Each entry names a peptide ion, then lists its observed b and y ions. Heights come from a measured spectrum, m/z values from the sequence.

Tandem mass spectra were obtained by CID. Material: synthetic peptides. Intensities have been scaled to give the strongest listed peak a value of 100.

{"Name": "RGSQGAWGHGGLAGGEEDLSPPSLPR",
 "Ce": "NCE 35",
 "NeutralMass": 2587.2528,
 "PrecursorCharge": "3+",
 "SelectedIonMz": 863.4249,
 "Mz": [272.17, 333.70, 372.18, 385.26, 429.22, 469.22, 472.29, 486.24, 491.27, 497.73, 526.24, 557.28, 569.34, 582.79, 618.31, 620.31, 646.82, 666.39, 675.33, 677.34, 712.85, 739.85, 743.36, 753.43, 769.40, 797.91, 800.38, 804.37, 826.42, 866.51, 894.95, 918.42, 923.46, 937.44, 961.94, 981.54, 994.46, 1010.47, 1016.50, 1051.48, 1058.99, 1080.53, 1102.51, 1110.58, 1144.56, 1164.57, 1188.07, 1207.58, 1216.58, 1235.60, 1239.62, 1292.62, 1296.64, 1353.66, 1424.70, 1537.79, 1594.81, 1651.83],
 "intensity": [3, 3, 2, 4, 2, 11, 3, 3, 1, 5, 19, 8, 23, 44, 39, 2, 17, 100, 11, 2, 6, 32, 15, 37, 7, 9, 20, 30, 8, 2, 5, 52, 10, 21, 30, 16, 7, 6, 4, 6, 1, 3, 7, 16, 2, 10, 2, 2, 3, 4, 6, 2, 8, 18, 10, 1, 1, 3],
 "label": ["y2", "y6 2+", "b7 2+", "y3", "b4", "b9 2+", "y4", "b5", "y9 2+", "b10 2+", "b11 2+", "b6", "y5", "b12 2+", "b13 2+", "y11 2+", "b14 2+", "y6", "b15 2+", "y13 2+", "y14 2+", "b16 2+", "b7", "y7", "y15 2+", "y16 2+", "b8", "b17 2+", "y17 2+", "y8", "y18 2+", "b19 2+", "y19 2+", "b9", "b20 2+", "y9", "b10", "b21 2+", "y20 2+", "b11", "b22 2+", "y22 2+", "b23 2+", "y10", "y23 2+", "b12", "y24 2+", "b25 2+", "y25 2+", "b13", "y11", "b14", "y12", "y13", "y14", "y15", "y16", "y17"]}

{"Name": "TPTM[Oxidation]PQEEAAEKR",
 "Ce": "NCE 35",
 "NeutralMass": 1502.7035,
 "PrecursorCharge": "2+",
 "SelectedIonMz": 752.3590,
 "Mz": [303.21, 432.26, 447.19, 503.29, 529.27, 574.33, 602.78, 653.31, 672.30, 701.84, 703.37, 801.34, 832.42, 1057.53, 1201.50, 1204.56, 1305.61, 1329.60],
 "intensity": [14, 2, 18, 5, 14, 9, 16, 52, 7, 16, 20, 5, 9, 100, 7, 7, 7, 5],
 "label": ["y2", "y3", "b4", "y4", "y9 2+", "y5", "y10 2+", "y11 2+", "b6", "y12 2+", "y6", "b7", "y7", "y9", "b11", "y10", "y11", "b12"]}

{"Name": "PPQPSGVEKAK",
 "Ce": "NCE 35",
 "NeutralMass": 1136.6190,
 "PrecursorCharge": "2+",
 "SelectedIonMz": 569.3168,
 "Mz": [195.11, 218.15, 323.17, 346.24, 408.23, 460.75, 472.26, 475.29, 496.26, 507.26, 520.79, 631.38, 663.35, 718.41, 792.39, 815.46, 920.48, 943.52, 991.52, 1040.57],
 "intensity": [3, 16, 23, 13, 1, 3, 3, 6, 64, 3, 94, 4, 16, 6, 50, 100, 59, 6, 29, 7],
 "label": ["b2", "y2", "b3", "y3", "y8 2+", "b9 2+", "y9 2+", "y4", "b10 2+", "b5", "y10 2+", "y6", "b7", "y7", "b8", "y8", "b9", "y9", "b10", "y10"]}

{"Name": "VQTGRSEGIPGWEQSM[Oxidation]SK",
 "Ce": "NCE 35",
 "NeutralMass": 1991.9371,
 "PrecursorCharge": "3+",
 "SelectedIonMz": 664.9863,
 "Mz": [456.20, 464.75, 468.21, 513.27, 533.24, 542.30, 596.27, 634.82, 699.34, 725.31, 726.33, 763.37, 815.40, 832.89, 880.41, 883.41, 911.39, 928.48, 968.41, 1065.47],
 "intensity": [5, 10, 2, 2, 100, 1, 3, 6, 2, 5, 2, 2, 2, 2, 1, 16, 3, 44, 2, 18],
 "label": ["y7 2+", "b9 2+", "y4", "b10 2+", "y9 2+", "b5", "y5", "b12 2+", "b13 2+", "y6", "y13 2+", "b14 2+", "b8", "y15 2+", "b16 2+", "y16 2+", "y7", "b9", "y8", "y9"]}

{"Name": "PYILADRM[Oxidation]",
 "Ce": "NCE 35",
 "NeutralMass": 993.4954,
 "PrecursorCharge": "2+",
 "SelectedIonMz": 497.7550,
 "Mz": [166.05, 261.12, 322.15, 374.21, 415.23, 437.18, 449.23, 487.29, 508.22, 558.33, 621.30, 673.36, 734.39, 829.46, 897.45],
 "intensity": [5, 78, 9, 57, 6, 22, 1, 20, 50, 11, 92, 5, 100, 14, 10],
 "label": ["y1", "b2", "y2", "b3", "b7 2+", "y3", "y7 2+", "b4", "y4", "b5", "y5", "b6", "y6", "b7", "y7"]}

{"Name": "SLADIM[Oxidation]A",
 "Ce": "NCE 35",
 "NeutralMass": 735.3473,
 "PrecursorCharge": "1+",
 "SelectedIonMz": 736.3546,
 "Mz": [237.09, 272.16, 350.17, 387.19, 465.20, 500.27, 536.24, 647.31, 649.32],
 "intensity": [13, 2, 14, 16, 13, 100, 34, 80, 2],
 "label": ["y2", "b3", "y3", "b4", "y4", "b5", "y5", "b6", "y6"]}

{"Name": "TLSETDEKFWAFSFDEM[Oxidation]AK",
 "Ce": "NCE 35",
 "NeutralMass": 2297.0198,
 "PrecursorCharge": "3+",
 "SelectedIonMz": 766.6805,
 "Mz": [365.19, 422.18, 431.21, 494.23, 495.72, 526.25, 531.23, 532.26, 609.25, 619.29, 624.27, 647.29, 654.81, 697.81, 728.34, 756.32, 776.33, 826.38, 843.36, 845.39, 883.89, 902.91, 904.43, 934.41, 967.43, 990.42, 998.94, 1040.95, 1042.45, 1051.49, 1061.46, 1076.46, 1237.57, 1247.54, 1308.61],
 "intensity": [2, 1, 2, 5, 8, 1, 3, 3, 17, 10, 5, 3, 14, 3, 23, 35, 2, 7, 39, 8, 8, 2, 4, 13, 3, 28, 7, 2, 100, 5, 12, 6, 4, 1, 8],
 "label": ["y3", "y7 2+", "b4", "y4", "y8 2+", "b9 2+", "y9 2+", "b5", "y5", "b10 2+", "y10 2+", "b6", "b11 2+", "y11 2+", "b12 2+", "y6", "b7", "y13 2+", "y7", "b14 2+", "y14 2+", "b15 2+", "b8", "y15 2+", "b16 2+", "y8", "y16 2+", "b17 2+", "y17 2+", "b9", "y9", "b18 2+", "b10", "y10", "b11"]}

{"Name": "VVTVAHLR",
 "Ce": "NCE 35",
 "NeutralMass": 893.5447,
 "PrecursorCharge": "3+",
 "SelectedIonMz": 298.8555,
 "Mz": [199.14, 213.13, 248.65, 288.20, 348.71, 398.25, 399.26, 425.26, 496.30],
 "intensity": [19, 2, 2, 1, 100, 25, 1, 1, 5],
 "label": ["b2", "y3 2+", "y4 2+", "y2", "y6 2+", "y7 2+", "b4", "y3", "y4"]}

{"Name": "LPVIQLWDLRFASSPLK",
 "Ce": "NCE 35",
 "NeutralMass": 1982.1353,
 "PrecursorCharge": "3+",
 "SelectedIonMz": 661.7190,
 "Mz": [211.14, 310.21, 357.25, 423.30, 453.26, 509.81, 531.31, 551.36, 567.32, 602.35, 617.87, 716.90, 726.92, 749.42, 780.93, 837.47, 850.52, 862.48, 887.01, 905.52, 919.02, 935.53, 965.55],
 "intensity": [4, 7, 2, 4, 2, 100, 2, 7, 6, 1, 4, 15, 2, 5, 31, 89, 2, 2, 42, 1, 4, 31, 32],
 "label": ["b2", "b3", "y3", "b4", "y8 2+", "y9 2+", "y5", "b5", "y10 2+", "y6", "b10 2+", "y12 2+", "b12 2+", "y7", "y13 2+", "y14 2+", "b7", "b15 2+", "y15 2+", "y8", "b16 2+", "y16 2+", "b8"]}

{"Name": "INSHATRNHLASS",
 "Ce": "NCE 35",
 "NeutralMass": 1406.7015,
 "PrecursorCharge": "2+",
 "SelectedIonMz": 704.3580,
 "Mz": [377.20, 452.23, 514.26, 516.26, 523.26, 547.28, 572.80, 590.79, 608.32, 624.31, 628.30, 647.82, 651.84, 780.41, 784.41, 885.45, 894.45, 956.49, 1031.51, 1093.55, 1144.60, 1180.58],
 "intensity": [1, 3, 3, 32, 4, 5, 73, 20, 100, 2, 3, 7, 27, 3, 4, 8, 6, 9, 8, 2, 1, 2],
 "label": ["y4", "b4", "y5", "b9 2+", "b5", "y10 2+", "b10 2+", "y11 2+", "b11 2+", "b6", "y6", "y12 2+", "b12 2+", "b7", "y7", "y8", "b8", "y9", "b9", "y10", "b10", "y11"]}